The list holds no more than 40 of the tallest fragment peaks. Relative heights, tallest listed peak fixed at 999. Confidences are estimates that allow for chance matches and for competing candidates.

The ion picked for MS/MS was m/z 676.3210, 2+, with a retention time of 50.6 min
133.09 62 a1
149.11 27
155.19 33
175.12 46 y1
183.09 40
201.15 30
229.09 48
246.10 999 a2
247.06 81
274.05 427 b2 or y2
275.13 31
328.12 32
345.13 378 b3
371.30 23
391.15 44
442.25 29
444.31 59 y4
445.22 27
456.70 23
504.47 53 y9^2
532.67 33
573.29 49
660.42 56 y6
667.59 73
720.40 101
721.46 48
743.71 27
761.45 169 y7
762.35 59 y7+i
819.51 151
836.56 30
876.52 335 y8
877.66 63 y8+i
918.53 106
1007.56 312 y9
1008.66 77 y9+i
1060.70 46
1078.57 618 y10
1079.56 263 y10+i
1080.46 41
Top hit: C[Carbamidomethyl]IAMDTSEGLVR, 0.99
Mods: carbamidomethylation on C1 | Molecular formula: C54H94N16O20S2 | Backbone bonds with an ion: 7 of 11 | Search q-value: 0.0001 | Protein match: ATP synthase subunit beta (atpD, A0A1S1P256) | Organism: Methylorubrum extorquens | Precursor neutral mass: 1350.627 Da | Stretches of unproven order: C1-I2, S7-E8, G9-V11

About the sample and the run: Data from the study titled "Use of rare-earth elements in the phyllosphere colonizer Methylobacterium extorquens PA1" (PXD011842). Sample origin: Methylorubrum extorquens PA1. Conditions of this sample: strain: PA1; material: bacterial cells. Digest: trypsin. MS instrument: Orbitrap Fusion | fragmentation: HCD. MS2 resolution: low (0.5 m/z tolerance).